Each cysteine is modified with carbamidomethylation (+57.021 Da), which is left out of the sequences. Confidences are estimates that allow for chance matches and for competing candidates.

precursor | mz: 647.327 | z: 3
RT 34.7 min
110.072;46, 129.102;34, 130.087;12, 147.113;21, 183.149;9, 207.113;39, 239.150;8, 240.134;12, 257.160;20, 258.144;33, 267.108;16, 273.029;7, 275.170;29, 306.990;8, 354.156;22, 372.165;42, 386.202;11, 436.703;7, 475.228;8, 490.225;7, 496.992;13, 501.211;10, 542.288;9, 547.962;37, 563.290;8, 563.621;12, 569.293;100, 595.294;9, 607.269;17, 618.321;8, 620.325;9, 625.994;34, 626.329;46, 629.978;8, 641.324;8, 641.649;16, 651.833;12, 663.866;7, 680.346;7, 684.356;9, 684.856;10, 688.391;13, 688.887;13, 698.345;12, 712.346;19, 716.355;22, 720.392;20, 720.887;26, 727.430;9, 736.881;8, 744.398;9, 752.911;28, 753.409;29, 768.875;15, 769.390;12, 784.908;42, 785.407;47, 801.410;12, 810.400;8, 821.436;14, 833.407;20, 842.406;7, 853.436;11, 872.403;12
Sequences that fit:
1. SFHENTRPPM[+15.9949]PILEQK	confident, 99%
Elemental formula: C85H134N24O26S | Protein match: Collagen alpha-1(XX) chain (COL20A1, Q9P218) | Location: 1212-1227 | Organism: Homo sapiens | Stretches of unproven order: S1-F2, N5-R7, P8-M10, P11-I12
Matched peaks:
110.072;46 "H immonium", 129.102;34 "y1-H2O", 130.087;12 "y1-NH3", 147.113;21 "y1", 183.149;9 "?", 207.113;39 "a2", 239.150;8 "?", 240.134;12 "?", 257.160;20 "y2-H2O", 258.144;33 "y2-NH3", 267.108;16 "?", 273.029;7 "?", 275.170;29 "y2", 306.990;8 "?", 354.156;22 "b3-H2O", 372.165;42 "b3", 386.202;11 "y3-H2O", 436.703;7 "b7^2+", 475.228;8 "?", 490.225;7 "?", 496.992;13 "?", 501.211;10 "b4", 542.288;9 "?", 547.962;37 "?", 563.290;8 "?", 563.621;12 "?", 569.293;100 "y14^3+", 595.294;9 "?", 607.269;17 "b10^2+", 618.321;8 "?", 620.325;9 "?", 625.994;34 "parent-CH4SO^3+", 626.329;46 "parent-CH4SO^3+ M+1", 629.978;8 "?", 641.324;8 "parent-H2O^3+", 641.649;16 "parent-NH3^3+", 651.833;12 "?", 663.866;7 "?", 680.346;7 "?", 684.356;9 "?", 684.856;10 "?", 688.391;13 "y12-CH4SO^2+", 688.887;13 "y12-CH4SO^2+ M+1", 698.345;12 "?", 712.346;19 "b12^2+", 716.355;22 "?", 720.392;20 "y12^2+", 720.887;26 "?", 727.430;9 "y6", 736.881;8 "?", 744.398;9 "?", 752.911;28 "y13-CH4SO^2+", 753.409;29 "y13-CH4SO^2+ M+1", 768.875;15 "b13^2+", 769.390;12 "?", 784.908;42 "y13^2+", 785.407;47 "y13^2+ M+1", 801.410;12 "?", 810.400;8 "?", 821.436;14 "y14-CH4SO^2+", 833.407;20 "b14^2+", 842.406;7 "?", 853.436;11 "y14^2+", 872.403;12 "b7"

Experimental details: The sample derives from Homo sapiens. The technique used to fragment the peptides was HCD.